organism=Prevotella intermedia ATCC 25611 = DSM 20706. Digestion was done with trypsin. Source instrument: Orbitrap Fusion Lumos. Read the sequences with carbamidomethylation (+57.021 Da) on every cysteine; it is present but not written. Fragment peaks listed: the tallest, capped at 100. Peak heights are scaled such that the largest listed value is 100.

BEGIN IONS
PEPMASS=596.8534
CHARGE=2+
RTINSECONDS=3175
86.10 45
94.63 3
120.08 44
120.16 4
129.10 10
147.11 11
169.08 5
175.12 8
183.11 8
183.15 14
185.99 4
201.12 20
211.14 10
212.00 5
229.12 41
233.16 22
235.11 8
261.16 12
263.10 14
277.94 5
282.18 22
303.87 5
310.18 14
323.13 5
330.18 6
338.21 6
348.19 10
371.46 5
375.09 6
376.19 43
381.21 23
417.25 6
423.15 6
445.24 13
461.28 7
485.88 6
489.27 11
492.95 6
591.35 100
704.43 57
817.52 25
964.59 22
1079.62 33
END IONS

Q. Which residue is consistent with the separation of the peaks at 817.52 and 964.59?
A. The distance between the peaks is 147.07, which fits the residue mass of phenylalanine (F), 147.07.

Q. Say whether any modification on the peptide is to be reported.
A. None.

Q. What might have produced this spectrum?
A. IDFLLPLAYK
How sure: confident, 99%

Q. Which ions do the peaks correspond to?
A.
m/z 591.35: y5
m/z 704.43: y6
m/z 86.10: immonium L/I
m/z 120.08: immonium F
m/z 376.19: b3
m/z 229.12: b2
m/z 1079.62: y9
m/z 817.52: y7
m/z 381.21: y3
m/z 964.59: y8
m/z 282.18: internal PLA
m/z 233.16: internal FL-CO
m/z 201.12: a2
m/z 263.10: internal DF
m/z 183.15: internal LP-CO
m/z 310.18: y2
m/z 445.24: internal PLAY
m/z 261.16: internal FL
m/z 147.11: y1
m/z 489.27: b4
m/z 348.19: a3
m/z 129.10: y1-H2O
m/z 211.14: internal LP
m/z 235.11: internal AY
m/z 461.28: a4

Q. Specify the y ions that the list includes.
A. y1, y2, y3, y5, y6, y7, y8 and y9.

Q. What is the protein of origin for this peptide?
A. Outer membrane protein beta-barrel domain-containing protein (PIOMA14_I_1592, A0A0S3UKR8), residues 663 to 672; the same sequence is also encoded elsewhere (other genes: 5).

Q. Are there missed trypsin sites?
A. None present.